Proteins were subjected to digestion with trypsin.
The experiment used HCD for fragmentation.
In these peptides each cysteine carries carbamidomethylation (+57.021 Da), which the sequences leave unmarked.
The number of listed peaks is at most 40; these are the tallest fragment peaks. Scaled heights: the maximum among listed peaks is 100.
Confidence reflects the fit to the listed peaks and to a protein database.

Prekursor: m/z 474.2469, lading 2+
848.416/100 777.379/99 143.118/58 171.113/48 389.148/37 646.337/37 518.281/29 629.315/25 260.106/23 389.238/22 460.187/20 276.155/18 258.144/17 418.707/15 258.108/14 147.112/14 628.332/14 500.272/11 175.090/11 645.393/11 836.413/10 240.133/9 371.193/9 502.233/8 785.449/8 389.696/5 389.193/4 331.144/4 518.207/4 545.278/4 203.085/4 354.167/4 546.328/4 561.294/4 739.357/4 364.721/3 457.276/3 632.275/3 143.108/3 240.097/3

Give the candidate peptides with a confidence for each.
  VAMQEIEK [99%]

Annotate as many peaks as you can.
147.112  y1
276.155  y2
389.238  y3
518.281  y4
646.337  y5
777.379  y6
389.193  y6(2+)
848.416  y7
171.113  b2
258.144  y2-H2O
500.272  y4-H2O
628.332  y5-H2O
629.315  y5-NH3
143.118  a2
175.090  internal-AM-CO
203.085  internal-AM
240.097  internal-QE-H2O
258.108  internal-QE
260.106  internal-MQ
331.144  internal-AMQ
371.193  internal-QEI
389.148  internal-MQE
460.187  internal-AMQE
502.233  internal-MQEI